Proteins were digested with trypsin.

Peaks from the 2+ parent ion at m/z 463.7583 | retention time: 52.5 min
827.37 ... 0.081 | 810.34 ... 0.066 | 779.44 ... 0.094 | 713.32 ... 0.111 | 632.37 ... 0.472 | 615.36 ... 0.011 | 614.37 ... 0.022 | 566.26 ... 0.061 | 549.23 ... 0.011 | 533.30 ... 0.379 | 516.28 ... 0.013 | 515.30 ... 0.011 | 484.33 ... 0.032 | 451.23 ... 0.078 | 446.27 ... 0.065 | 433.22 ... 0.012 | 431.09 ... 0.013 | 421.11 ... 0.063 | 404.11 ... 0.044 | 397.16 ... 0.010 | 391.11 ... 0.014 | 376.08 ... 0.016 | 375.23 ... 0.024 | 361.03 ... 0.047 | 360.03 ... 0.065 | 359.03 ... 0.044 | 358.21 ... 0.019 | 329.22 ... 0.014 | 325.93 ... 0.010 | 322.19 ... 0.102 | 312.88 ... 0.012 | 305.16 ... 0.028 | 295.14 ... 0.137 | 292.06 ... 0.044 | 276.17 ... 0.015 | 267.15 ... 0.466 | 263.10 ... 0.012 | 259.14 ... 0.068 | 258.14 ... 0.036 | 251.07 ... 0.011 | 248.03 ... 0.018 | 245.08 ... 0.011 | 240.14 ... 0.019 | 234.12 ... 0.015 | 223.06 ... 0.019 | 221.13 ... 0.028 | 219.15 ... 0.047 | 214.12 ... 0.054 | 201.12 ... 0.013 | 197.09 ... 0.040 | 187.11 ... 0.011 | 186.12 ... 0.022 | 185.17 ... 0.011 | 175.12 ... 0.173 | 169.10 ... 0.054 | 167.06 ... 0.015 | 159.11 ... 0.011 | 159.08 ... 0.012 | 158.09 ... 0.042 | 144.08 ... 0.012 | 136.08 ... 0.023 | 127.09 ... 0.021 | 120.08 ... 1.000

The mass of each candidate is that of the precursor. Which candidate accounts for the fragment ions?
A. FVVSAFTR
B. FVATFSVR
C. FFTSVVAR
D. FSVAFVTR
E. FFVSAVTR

E, FFVSAVTR. Matched b and y ions: 3 for A, 2 for B, 4 for C, 4 for D and 8 for E.

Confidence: near certain, 99%
Peak assignments: y1 = 175.12, y2 = 276.17, y3 = 375.23, y4 = 446.27, y5 = 533.30, y6 = 632.37, y7 = 779.44, b2 = 295.14, y1-NH3 = 158.09, y2-NH3 = 259.14, y3-NH3 = 358.21, y5-H2O = 515.30, y5-NH3 = 516.28, y6-H2O = 614.37, a2 = 267.15, internal-SA = 159.08, internal-VS-CO = 159.11, internal-VS-H2O = 169.10, internal-VS = 187.11, internal-VT = 201.12, internal-VSA-H2O = 240.14, internal-VSA = 258.14, Imm-F = 120.08